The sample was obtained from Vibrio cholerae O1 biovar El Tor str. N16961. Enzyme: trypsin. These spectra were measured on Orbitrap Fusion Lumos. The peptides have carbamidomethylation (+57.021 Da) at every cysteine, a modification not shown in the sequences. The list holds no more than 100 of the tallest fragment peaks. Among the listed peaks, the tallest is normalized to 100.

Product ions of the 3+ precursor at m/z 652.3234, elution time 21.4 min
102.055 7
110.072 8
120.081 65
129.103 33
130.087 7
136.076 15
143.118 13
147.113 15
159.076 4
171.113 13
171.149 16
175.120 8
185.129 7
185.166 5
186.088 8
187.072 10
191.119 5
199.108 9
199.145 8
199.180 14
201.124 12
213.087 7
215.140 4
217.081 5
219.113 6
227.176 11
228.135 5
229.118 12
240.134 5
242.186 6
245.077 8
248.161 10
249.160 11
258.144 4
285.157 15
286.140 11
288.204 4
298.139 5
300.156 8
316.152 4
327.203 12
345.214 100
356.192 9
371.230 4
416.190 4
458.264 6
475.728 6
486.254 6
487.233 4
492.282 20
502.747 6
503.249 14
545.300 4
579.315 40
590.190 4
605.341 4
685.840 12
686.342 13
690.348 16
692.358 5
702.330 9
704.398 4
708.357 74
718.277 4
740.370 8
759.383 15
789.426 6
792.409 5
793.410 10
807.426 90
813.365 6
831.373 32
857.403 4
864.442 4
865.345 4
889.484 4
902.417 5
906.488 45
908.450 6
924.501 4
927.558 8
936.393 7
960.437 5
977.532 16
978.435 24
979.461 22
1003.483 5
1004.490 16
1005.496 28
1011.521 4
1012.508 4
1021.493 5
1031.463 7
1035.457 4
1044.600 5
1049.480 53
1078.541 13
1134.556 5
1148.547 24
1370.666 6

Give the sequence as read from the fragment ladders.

The 3+ precursor ion, m/z 652.3234, has neutral mass 1953.948 Da.

The y-ion series, read from the C-terminus, with a start of 19.018 (water plus a proton):
y1 147.113: +128.095 = K
y2 248.161: +101.048 = T
y3 345.214: +97.053 = P
y4 492.282: +147.068 = F
y5 579.315: +87.033 = S
y6 708.357: +129.042 = E
y7 807.426: +99.069 = V
y8 906.488: +99.062 = V
y9 977.532: +71.044 = A
Last y ion to MH+: 977.42 = a stretch of undetermined residues

b fragments, read from the N-terminus, starting with one proton (1.007):
b2 242.186: +241.179 = a gap consistent with K + L/I
b3 371.230: +129.044 = E
b4 486.254: +115.024 = D
b6 702.330: +216.076 = a gap consistent with D + T, or E + S
b7 831.373: +129.043 = E
b8 978.435: +147.062 = F
b9 1049.480: +71.045 = A
b10 1148.547: +99.067 = V

Result: [241.179 Da]ED[216.076 Da]EFAVVESFPTK, incomplete where a mass is shown.

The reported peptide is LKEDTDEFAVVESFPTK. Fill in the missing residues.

241.179: LK, 241.179 by calculation
216.076: TD, 216.075 by calculation
The peptide's calculated mass is 1953.957 Da.

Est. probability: 0.99
Fragment ions: 345.214 -> y3 | 807.426 -> y7 | 708.357 -> y6 | 120.081 -> F immonium | 1049.480 -> b9 | 906.488 -> y8 | 579.315 -> y5 | 129.103 -> y1-H2O | 831.373 -> b7 | 978.435 -> b8 | 1148.547 -> b10 | 492.282 -> y4 | 977.532 -> y9 | 171.149 -> internal VV-CO | 690.348 -> y6-H2O | 147.113 -> y1 | 171.113 -> internal AV | 143.118 -> internal AV-CO | 201.124 -> internal VE-CO | 327.203 -> y3-H2O | 229.118 -> internal VE | 248.161 -> y2 | 702.330 -> b6 | 199.108 -> internal PT | 199.145 -> internal VV | 245.077 -> internal ED | 130.087 -> y1-NH3 | 1031.463 -> b9-H2O | 102.055 -> E immonium | 486.254 -> b4 | 813.365 -> b7-H2O | 219.113 -> internal FA | 242.186 -> b2 | 298.139 -> internal VES-H2O | 960.437 -> b8-H2O | 217.081 -> internal DT | 240.134 -> internal KE-H2O | 191.119 -> internal FA-CO | 316.152 -> internal VES | 258.144 -> internal KE | 857.403 -> y15²⁺ | 371.230 -> b3 | 416.190 -> b7²⁺
Probably mixed in: LLVDATFSPVDK (2+), giving 227.176 -> b2 | 458.264 -> y4 | 692.358 -> y6 | 793.410 -> y7 | 864.442 -> y8 | 1078.541 -> y10